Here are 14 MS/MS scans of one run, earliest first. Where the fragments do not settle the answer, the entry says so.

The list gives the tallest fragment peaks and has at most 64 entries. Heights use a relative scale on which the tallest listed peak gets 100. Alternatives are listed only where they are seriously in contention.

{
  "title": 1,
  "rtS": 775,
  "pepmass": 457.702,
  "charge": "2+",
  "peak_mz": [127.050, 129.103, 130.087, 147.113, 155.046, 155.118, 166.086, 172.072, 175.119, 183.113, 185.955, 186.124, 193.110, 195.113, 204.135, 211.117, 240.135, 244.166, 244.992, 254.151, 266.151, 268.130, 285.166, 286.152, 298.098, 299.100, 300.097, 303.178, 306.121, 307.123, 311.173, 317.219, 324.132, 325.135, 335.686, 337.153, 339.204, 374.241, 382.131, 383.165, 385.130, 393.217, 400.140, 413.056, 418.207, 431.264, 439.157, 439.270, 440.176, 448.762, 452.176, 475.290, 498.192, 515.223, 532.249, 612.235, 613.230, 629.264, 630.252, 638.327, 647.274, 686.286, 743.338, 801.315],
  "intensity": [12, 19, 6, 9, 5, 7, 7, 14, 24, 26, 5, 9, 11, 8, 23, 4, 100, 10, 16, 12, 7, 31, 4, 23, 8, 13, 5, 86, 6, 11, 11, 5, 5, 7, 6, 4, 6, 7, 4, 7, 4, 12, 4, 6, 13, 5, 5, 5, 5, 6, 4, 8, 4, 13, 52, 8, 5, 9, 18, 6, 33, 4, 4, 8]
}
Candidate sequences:
1. GNIDN(-17.03)DQR (prob. 0.20)
2. GN(-17.03)IDNDQR (prob. 0.20)
Fragment annotation (top candidate): b2-NH3 (155.046), b2 (172.072), y1 (175.119), b3-NH3 (268.130), y2-H2O (285.166), y2-NH3 (286.152), y2 (303.178), y3 (418.207), y4-NH3 (498.192), y4 (515.223), b6 (612.235), y5-NH3 (613.230), y5 (630.252), y6 (743.338)

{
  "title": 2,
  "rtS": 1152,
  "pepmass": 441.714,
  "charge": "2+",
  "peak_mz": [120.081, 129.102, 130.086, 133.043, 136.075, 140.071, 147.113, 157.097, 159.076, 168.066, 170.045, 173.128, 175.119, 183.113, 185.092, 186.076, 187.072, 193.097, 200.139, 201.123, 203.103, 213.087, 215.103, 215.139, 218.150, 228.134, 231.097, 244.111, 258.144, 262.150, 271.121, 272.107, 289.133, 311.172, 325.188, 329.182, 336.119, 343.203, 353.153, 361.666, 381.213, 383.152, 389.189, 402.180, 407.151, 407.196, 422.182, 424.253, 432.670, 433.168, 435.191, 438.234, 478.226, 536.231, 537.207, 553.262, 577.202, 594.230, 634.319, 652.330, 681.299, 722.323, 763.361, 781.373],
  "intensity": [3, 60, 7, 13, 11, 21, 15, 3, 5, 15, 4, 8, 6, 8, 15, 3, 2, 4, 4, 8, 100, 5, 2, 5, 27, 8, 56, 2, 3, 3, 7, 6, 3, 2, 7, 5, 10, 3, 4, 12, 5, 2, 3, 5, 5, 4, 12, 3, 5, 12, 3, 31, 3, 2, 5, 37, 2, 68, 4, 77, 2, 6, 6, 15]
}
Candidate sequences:
1. TEVDGYAK (prob. 0.99)
Modifications: none
Chemical formula: C38H59N9O15
Protein's organism: Dicentrarchus labrax
Order taken from the database: none
Fragment annotation: y1-H2O (129.102), y1-NH3 (130.086), imm. Y (136.075), y1 (147.113), y2-H2O (200.139), y2-NH3 (201.123), a2 (203.103), b2-H2O (213.087), int. VD (215.103), y2 (218.150), b2 (231.097), int. DGY (336.119), y3 (381.213), y4 (438.234), y5-NH3 (536.231), y5 (553.262), y6-H2O (634.319), y6 (652.330), y7-H2O (763.361), y7 (781.373)

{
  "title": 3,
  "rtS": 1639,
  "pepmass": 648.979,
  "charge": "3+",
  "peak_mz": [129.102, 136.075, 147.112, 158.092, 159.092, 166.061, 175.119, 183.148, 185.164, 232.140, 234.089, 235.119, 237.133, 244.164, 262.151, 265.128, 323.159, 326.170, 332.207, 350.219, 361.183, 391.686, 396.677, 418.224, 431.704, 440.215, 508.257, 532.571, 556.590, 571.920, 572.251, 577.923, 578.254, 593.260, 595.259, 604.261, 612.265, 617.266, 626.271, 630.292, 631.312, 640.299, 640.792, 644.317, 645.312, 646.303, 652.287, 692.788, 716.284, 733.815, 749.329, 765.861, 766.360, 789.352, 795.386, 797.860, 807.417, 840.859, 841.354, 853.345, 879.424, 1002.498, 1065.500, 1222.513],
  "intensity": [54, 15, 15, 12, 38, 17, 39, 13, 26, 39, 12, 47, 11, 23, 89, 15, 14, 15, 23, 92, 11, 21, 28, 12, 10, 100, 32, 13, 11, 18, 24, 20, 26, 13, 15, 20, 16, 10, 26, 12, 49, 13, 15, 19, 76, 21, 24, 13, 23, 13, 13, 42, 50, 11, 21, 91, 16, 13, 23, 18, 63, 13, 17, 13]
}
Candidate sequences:
1. LVHPLDQM(+15.99)DPHHFEGR selected as M+1 (prob. 0.99)
Modifications: oxidation on M8
Chemical formula: C85H126N26O25S
Protein's organism: Dicentrarchus labrax
Order taken from the database: L1-V2, D6-D9
Fragment annotation: y1-NH3 (158.092), y1 (175.119), a2 (185.164), y2 (232.140), int. HP (235.119), int. VH (237.133), y5^2+ (323.159), int. PLD (326.170), b3-H2O (332.207), b3 (350.219), y3 (361.183), y6^2+ (391.686), y7-NH3^2+ (431.704), y7^2+ (440.215), y4 (508.257), y14^3+ (577.923), y14^3+ M+1 (578.254), y10-H2O^2+ (626.271), y5 (645.312), y11^2+ (692.788), y12^2+ (749.329), y13-CH4SO^2+ (765.861), y13-CH4SO^2+ M+1 (766.360), y13-NH3^2+ (789.352), y13^2+ (797.860), y7 (879.424), b9 (1065.500)

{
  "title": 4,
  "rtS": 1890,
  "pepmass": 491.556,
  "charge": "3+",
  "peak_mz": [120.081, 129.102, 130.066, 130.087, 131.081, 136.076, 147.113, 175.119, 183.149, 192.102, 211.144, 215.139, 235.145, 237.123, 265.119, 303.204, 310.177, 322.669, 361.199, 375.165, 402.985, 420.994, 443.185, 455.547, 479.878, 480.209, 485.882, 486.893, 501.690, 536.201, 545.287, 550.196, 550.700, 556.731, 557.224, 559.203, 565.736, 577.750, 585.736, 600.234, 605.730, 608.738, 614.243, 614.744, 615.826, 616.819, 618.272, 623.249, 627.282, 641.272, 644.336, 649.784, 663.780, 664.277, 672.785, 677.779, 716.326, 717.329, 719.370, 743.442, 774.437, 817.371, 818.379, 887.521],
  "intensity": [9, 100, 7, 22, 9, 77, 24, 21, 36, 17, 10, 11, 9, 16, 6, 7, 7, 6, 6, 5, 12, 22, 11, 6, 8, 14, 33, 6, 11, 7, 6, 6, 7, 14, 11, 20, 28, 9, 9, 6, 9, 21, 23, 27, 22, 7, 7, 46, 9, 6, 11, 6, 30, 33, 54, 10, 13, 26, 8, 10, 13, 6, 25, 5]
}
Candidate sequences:
1. KVDAAMC(+57.02)NIEGVK with a calcium ion in place of two protons (+37.947 Da) (unlocalised) (prob. 0.90)
Fragment annotation: y1-H2O (129.102), y1-NH3 (130.087), y1 (147.113), b2-NH3 (211.144), y3 (303.204), p-NH3^3+ (485.882), y10-H2O^2+ (556.731), y10-NH3^2+ (557.224), y10^2+ (565.736), b10^2+ (585.736), b11-NH3^2+ (605.730), b11^2+ (614.243), y11-NH3^2+ (614.744), y11^2+ (623.249), b12^2+ (663.780), y12-NH3^2+ (664.277), y12^2+ (672.785)

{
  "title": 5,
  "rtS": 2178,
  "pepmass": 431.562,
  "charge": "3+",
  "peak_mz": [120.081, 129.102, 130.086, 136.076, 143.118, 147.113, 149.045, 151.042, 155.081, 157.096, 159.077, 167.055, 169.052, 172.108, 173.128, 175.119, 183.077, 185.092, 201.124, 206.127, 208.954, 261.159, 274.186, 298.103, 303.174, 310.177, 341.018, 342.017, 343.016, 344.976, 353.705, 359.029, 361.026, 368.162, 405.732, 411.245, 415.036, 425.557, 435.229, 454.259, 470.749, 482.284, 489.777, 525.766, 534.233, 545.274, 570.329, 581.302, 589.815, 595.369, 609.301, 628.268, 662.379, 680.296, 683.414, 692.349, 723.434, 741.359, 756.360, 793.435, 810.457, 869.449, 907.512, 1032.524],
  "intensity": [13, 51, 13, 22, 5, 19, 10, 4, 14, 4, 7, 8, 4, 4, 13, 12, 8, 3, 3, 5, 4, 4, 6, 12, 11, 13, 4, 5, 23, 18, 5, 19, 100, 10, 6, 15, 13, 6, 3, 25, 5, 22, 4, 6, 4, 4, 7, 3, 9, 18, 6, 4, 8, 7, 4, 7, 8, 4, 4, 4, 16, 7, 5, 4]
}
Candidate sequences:
1. QADAPSQLAHVR (prob. 0.99)
Modifications: none
Chemical formula: C54H89N19O18
Protein's organism: Dicentrarchus labrax
Order taken from the database: Q1-D3
Fragment annotation: a2 (172.108), y1 (175.119), b2-NH3 (183.077), y3^2+ (206.127), y2 (274.186), b3-NH3 (298.103), y6-NH3^2+ (353.705), y7^2+ (405.732), y3 (411.245), p-H2O^3+ (425.557), y8^2+ (454.259), y4 (482.284), y9^2+ (489.777), y5 (595.369), b7-H2O (680.296), y6 (723.434), y7-NH3 (793.435), y7 (810.457), y8 (907.512)

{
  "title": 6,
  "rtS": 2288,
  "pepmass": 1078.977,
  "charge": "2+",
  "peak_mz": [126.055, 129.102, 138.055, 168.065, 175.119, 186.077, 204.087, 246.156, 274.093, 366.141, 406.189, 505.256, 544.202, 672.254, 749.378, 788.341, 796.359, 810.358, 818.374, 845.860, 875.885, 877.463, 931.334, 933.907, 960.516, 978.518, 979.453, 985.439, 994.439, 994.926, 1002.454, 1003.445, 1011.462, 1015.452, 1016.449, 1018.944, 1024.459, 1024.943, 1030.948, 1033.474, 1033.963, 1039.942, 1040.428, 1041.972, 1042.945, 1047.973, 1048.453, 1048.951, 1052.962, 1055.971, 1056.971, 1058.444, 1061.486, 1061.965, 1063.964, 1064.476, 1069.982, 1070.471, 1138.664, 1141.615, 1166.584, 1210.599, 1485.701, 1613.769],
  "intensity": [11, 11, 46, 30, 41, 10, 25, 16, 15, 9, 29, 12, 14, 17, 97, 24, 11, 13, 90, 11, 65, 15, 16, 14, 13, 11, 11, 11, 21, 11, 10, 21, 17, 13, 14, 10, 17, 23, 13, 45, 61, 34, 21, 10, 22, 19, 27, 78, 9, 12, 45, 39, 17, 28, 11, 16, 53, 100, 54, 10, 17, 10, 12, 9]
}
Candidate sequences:
1. KYDDQPC(+57.02)SYTKPFVC(+57.02)AR and a sodium ion in place of a proton (+21.982 Da), position not fixed by the fragments (prob. 0.90)
Protein's organism: Dicentrarchus labrax
Fragment annotation: y1 (175.119), y2 (246.156), y3 (406.189), y4 (505.256), b4 (544.202), b5 (672.254), y6 (749.378), y7 (877.463), y8-H2O (960.516), y8 (978.518), p-H2O^2+ (1069.982), p-NH3^2+ (1070.471), y10-H2O (1210.599), y12 (1485.701), y13 (1613.769)

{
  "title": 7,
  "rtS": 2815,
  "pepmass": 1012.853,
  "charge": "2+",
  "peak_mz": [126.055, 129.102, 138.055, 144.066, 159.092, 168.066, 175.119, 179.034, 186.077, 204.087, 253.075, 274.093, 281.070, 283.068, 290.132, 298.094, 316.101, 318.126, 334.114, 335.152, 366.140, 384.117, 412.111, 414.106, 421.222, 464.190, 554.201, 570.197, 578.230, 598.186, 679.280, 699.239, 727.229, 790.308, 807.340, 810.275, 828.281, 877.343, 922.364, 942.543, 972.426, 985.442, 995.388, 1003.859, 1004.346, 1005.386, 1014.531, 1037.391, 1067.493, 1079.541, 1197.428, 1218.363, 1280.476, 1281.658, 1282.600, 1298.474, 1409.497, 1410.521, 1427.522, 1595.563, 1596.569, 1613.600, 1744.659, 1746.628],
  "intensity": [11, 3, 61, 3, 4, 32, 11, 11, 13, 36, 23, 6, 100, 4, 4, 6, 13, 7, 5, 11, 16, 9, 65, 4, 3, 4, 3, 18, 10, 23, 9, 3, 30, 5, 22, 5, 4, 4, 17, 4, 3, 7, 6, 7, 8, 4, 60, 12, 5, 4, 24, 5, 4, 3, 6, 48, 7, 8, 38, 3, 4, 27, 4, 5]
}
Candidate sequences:
1. C(+39.99)HMWETC(+57.02)DDQTNEC(+57.02)R (prob. 0.75)
Fragment annotation: imm. W (159.092), y1 (175.119), a2 (253.075), b2 (281.070), y2-NH3 (318.126), y2 (335.152), a3 (384.117), b3 (412.111), y3 (464.190), a4 (570.197), y4 (578.230), b4 (598.186), y5 (679.280), a5 (699.239), b5 (727.229), y6-NH3 (790.308), y6 (807.340), b6-H2O (810.275), b6 (828.281), y7 (922.364), p-H2O^2+ (1003.859), p-NH3^2+ (1004.346), y8 (1037.391), y9 (1197.428), b9 (1218.363), y10-H2O (1280.476), y10 (1298.474), y11-H2O (1409.497), y11 (1427.522), y12-H2O (1595.563), y12-NH3 (1596.569), y12 (1613.600), y13 (1744.659)

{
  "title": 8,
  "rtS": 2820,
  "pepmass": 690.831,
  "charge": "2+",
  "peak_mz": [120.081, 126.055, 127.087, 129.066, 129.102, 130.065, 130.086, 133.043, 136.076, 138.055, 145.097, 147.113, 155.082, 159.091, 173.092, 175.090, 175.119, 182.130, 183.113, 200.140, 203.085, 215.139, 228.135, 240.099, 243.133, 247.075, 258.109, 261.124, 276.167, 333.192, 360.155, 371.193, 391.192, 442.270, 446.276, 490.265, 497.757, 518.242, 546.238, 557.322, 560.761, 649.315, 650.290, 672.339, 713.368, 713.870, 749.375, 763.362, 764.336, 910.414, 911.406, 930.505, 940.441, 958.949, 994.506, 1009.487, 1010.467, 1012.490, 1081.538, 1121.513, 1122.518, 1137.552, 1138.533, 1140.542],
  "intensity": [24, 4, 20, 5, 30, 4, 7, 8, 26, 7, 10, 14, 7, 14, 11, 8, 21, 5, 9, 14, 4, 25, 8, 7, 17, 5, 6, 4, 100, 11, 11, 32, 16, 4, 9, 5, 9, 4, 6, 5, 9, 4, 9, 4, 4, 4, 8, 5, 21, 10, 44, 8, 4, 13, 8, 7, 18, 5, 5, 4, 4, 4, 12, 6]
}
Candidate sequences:
1. LEQVFNC(+57.02)VN(+0.98)TR (prob. 0.99)
Modifications: carbamidomethylation on C7 and deamidation on N9
Chemical formula: C58H93N17O20S
Protein's organism: Dicentrarchus labrax
Order taken from the database: L1-E2
Fragment annotation: imm. F (120.081), imm. C(cam) (133.043), y1 (175.119), int. QV-CO (200.140), a2 (215.139), int. QV (228.135), int. EQ-H2O (240.099), b2 (243.133), int. EQ (258.109), y2 (276.167), b3 (371.193), y3 (391.192), y4 (490.265), y9-H2O^2+ (560.761), y5 (650.290), b6-H2O (713.368), y6 (764.336), y7 (911.406), y8 (1010.467), y9-NH3 (1121.513), y9-NH3 M+1 (1122.518), y9 (1138.533)

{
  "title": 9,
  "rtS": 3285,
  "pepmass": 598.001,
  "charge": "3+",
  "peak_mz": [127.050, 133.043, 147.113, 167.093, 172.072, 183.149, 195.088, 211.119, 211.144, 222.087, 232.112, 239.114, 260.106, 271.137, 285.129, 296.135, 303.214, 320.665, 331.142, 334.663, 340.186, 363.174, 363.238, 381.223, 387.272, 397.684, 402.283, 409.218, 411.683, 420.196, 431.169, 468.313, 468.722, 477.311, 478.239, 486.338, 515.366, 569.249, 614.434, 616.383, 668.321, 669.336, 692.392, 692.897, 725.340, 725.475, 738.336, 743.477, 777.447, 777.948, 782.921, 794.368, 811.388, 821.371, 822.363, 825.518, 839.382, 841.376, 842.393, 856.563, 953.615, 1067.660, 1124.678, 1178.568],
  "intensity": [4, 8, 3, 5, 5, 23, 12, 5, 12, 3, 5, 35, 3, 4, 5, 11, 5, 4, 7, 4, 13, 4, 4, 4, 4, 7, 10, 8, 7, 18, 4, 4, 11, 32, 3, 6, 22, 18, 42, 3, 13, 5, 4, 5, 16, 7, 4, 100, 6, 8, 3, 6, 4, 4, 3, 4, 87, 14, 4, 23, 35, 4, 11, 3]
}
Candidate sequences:
1. THGIC(+57.02)VGNPLEVIVRK (prob. 0.75)
Fragment annotation: imm. C(cam) (133.043), y1 (147.113), int. HG-CO (167.093), int. GN (172.072), int. PL-CO (183.149), int. HG (195.088), a2 (211.119), int. PL (211.144), int. C(+57.02)V-CO (232.112), b2 (239.114), int. C(+57.02)V (260.106), int. VGN (271.137), b5^2+ (285.129), b3 (296.135), y2 (303.214), int. GIC(+57.02) (331.142), b6^2+ (334.663), int. PLE (340.186), b7^2+ (363.174), y6-H2O^2+ (363.238), a4 (381.223), y3 (402.283), b4 (409.218), b8-NH3^2+ (411.683), b8^2+ (420.196), int. C(+57.02)VGN (431.169), b9^2+ (468.722), y8^2+ (477.311), y4 (515.366), b5 (569.249), y5 (614.434), b6 (668.321), y12^2+ (692.392), y12^2+ M+1 (692.897), b7 (725.340), y6 (743.477), y14^2+ (777.447), y14^2+ M+1 (777.948), a8 (811.388), b8-H2O (821.371), b8-NH3 (822.363), b8 (839.382), y7 (856.563), y8 (953.615), y9 (1067.660), y10 (1124.678), b11 (1178.568)

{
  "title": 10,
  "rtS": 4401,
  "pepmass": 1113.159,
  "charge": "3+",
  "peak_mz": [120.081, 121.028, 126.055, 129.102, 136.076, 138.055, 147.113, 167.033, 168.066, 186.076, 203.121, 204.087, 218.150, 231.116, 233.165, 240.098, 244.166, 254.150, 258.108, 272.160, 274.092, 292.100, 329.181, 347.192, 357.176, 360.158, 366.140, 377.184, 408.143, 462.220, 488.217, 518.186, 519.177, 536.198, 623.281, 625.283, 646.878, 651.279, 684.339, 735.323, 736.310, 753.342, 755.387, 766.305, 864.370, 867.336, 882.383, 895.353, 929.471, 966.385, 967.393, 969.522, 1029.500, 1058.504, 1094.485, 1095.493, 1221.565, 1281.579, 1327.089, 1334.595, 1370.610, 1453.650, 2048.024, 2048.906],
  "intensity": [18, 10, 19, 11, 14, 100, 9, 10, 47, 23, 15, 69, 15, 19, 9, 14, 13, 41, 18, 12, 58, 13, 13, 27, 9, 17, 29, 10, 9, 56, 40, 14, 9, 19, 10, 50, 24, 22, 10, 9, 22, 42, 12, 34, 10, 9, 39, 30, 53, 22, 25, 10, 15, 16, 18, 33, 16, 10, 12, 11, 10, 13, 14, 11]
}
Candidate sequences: not identified

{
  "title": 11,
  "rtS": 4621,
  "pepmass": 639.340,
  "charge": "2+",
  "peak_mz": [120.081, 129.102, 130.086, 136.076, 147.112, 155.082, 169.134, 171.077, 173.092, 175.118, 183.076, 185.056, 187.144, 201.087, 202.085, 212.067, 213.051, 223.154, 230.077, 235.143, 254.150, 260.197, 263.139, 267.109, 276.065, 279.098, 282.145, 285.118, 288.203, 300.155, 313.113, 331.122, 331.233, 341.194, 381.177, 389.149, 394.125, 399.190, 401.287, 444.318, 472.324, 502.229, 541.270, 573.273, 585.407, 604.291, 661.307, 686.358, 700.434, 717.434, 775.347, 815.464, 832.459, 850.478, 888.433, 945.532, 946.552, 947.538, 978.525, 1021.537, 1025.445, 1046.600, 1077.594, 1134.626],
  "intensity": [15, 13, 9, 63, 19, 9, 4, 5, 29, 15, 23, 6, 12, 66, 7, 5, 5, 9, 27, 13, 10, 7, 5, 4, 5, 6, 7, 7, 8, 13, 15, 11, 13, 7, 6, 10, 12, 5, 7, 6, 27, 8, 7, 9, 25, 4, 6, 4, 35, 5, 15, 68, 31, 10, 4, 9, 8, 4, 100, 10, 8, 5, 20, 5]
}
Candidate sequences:
1. EAVYN(+0.98)DIALLR (prob. 0.99)
Modifications: deamidation on N5
Chemical formula: C57H92N14O19
Order taken from the database: E1-A2
Fragment annotation: imm. Y (136.076), a2 (173.092), y1 (175.118), b2-H2O (183.076), b2 (201.087), int. VY-CO (235.143), int. VY (263.139), int. YN(+0.98) (279.098), b3-H2O (282.145), y2 (288.203), b3 (300.155), int. YN(+0.98)D (394.125), y3 (401.287), y4 (472.324), y5 (585.407), y6 (700.434), y7 (815.464), y8 (978.525), y9 (1077.594)

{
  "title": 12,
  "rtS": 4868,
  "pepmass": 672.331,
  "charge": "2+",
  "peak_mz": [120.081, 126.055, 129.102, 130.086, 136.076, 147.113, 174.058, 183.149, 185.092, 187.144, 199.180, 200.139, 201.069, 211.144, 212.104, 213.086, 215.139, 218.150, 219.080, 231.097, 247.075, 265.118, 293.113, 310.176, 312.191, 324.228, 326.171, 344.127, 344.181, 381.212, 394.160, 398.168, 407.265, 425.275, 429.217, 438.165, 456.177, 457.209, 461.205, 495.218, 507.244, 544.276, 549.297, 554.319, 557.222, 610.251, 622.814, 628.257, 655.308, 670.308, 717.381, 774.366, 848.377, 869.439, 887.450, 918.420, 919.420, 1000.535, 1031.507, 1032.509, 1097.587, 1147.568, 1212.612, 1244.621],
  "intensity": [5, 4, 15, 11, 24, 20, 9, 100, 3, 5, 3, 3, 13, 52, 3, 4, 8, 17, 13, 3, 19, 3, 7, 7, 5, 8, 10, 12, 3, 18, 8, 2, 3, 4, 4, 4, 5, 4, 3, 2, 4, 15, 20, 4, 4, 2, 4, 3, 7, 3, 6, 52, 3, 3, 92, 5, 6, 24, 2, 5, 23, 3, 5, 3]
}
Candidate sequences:
1. MDPIITEYYAK (prob. 0.99)
Modifications: none
Chemical formula: C62H94N12O19S
Protein's organism: Dicentrarchus labrax
Order taken from the database: T6-E7
Fragment annotation: y1-H2O (129.102), y1-NH3 (130.086), imm. Y (136.076), y1 (147.113), int. PI-CO (183.149), int. DP-CO (185.092), int. IT-CO (187.144), y2-H2O (200.139), int. PI (211.144), int. DP (213.086), int. IT (215.139), y2 (218.150), a2 (219.080), int. TE (231.097), b2 (247.075), int. EY-CO (265.118), int. EY (293.113), int. PII (324.228), int. DPI (326.171), b3 (344.127), int. ITE (344.181), y3 (381.212), int. TEY (394.160), int. YYA (398.168), int. PIIT (425.275), a4 (429.217), int. EYY-H2O (438.165), int. EYY (456.177), b4 (457.209), int. ITEY (507.244), y4 (544.276), y9^2+ (549.297), int. PIITE (554.319), int. TEYY (557.222), y5-H2O (655.308), int. PIITEY (717.381), y6 (774.366), y7-H2O (869.439), y7 (887.450), y8 (1000.535), y9 (1097.587), y10 (1212.612)

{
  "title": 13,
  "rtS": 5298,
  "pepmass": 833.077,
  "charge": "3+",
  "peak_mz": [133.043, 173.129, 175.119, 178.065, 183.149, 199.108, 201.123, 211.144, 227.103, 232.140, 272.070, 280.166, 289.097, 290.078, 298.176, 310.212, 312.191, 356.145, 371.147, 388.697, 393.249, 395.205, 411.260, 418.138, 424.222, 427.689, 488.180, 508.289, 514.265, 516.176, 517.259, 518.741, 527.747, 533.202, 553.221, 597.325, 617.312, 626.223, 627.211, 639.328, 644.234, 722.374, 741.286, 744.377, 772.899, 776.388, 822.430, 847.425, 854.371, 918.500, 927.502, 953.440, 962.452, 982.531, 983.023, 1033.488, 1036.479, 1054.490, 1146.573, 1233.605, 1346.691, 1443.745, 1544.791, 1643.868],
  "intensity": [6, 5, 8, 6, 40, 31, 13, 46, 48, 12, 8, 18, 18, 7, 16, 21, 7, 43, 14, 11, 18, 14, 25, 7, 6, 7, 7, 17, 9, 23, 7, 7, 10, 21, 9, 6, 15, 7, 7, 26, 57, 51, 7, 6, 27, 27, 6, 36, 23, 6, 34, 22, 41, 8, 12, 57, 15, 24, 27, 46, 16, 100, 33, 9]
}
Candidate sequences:
1. PEEC(+57.02)QPLVTPLSLADAHMLYGR (prob. 0.99)
Modifications: carbamidomethylation on C4
Chemical formula: C109H173N29O34S2
Protein's organism: Dicentrarchus labrax
Order taken from the database: P1-E2
Fragment annotation: imm. C(cam) (133.043), int. VT-CO (173.129), y1 (175.119), int. PL-CO (183.149), a2 (199.108), int. VT (201.123), int. PL (211.144), b2 (227.103), y2 (232.140), int. VTP-H2O (280.166), int. C(+57.02)Q (289.097), int. VTP (298.176), int. PLV (310.212), int. TPL (312.191), b3 (356.145), y6^2+ (388.697), y3 (395.205), int. PLVT (411.260), int. EC(+57.02)Q (418.138), a4 (488.180), y4 (508.289), b4 (516.176), int. PLSLAD (597.325), y11^2+ (617.312), b5-H2O (626.223), b5-NH3 (627.211), y5 (639.328), b5 (644.234), y13^2+ (722.374), b6 (741.286), y14^2+ (772.899), y6 (776.388), y15^2+ (822.430), y7 (847.425), b7 (854.371), y17-H2O^2+ (918.500), y17^2+ (927.502), b8 (953.440), y8 (962.452), y18-H2O^2+ (982.531), y18-NH3^2+ (983.023), y9 (1033.488), b9-H2O (1036.479), b9 (1054.490), y10 (1146.573), y11 (1233.605), y12 (1346.691), y13 (1443.745), y14 (1544.791), y15 (1643.868)

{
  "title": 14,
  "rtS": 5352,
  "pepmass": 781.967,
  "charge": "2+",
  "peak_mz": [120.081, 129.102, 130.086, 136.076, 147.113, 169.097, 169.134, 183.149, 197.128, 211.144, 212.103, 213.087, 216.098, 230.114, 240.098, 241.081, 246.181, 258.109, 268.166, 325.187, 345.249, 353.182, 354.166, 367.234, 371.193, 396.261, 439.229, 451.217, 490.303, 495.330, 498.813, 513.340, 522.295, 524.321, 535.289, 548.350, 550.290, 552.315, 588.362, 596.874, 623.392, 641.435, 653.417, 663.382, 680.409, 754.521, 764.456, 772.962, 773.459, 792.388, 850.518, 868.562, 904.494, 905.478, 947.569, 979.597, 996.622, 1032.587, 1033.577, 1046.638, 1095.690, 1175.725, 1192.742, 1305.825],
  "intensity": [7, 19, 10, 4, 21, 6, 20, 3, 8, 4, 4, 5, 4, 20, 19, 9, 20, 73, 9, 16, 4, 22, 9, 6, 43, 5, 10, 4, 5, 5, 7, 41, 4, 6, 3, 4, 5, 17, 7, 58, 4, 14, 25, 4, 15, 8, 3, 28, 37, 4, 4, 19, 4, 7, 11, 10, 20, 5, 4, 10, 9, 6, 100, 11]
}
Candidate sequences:
1. QELPVQNLKPAVVK (prob. 0.99)
Modifications: none
Chemical formula: C71H123N19O20
Order taken from the database: Q1-E2, P10-A11
Fragment annotation: y1-H2O (129.102), y1-NH3 (130.086), y1 (147.113), int. PA (169.097), int. PV-CO (169.134), int. LP-CO (183.149), int. PV (197.128), int. LP (211.144), a2 (230.114), b2-H2O (240.098), b2-NH3 (241.081), y2 (246.181), b2 (258.109), int. PAV (268.166), int. PVQ (325.187), y3 (345.249), b3-H2O (353.182), b3-NH3 (354.166), int. PAVV (367.234), b3 (371.193), int. KPAV (396.261), int. PVQN (439.229), b4-NH3 (451.217), y9-NH3^2+ (490.303), y9^2+ (498.813), y5 (513.340), y10^2+ (548.350), b5-NH3 (550.290), int. PVQNL (552.315), y11-NH3^2+ (588.362), y11^2+ (596.874), y6 (641.435), y12^2+ (653.417), int. PVQNLK (680.409), y7 (754.521), p-H2O^2+ (772.962), p-NH3^2+ (773.459), b7-NH3 (792.388), y8 (868.562), b8-H2O (904.494), b8-NH3 (905.478), y9-NH3 (979.597), y9 (996.622), b9-H2O (1032.587), b9-NH3 (1033.577), y10 (1095.690), y11-NH3 (1175.725), y11 (1192.742), y12 (1305.825)

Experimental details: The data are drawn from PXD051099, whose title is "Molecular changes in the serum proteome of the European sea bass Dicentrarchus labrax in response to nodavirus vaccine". Sample from Dicentrarchus labrax. Serum proteins run briefly into SDS-PAGE, excised as a single band, trypsin digested; peptides separated by reverse-phase nanoLC (Vanquish Neo) and analysed label-free on an Orbitrap Exploris 480. Cleaved with trypsin. Measurements were performed with Orbitrap Exploris 480 as the instrument.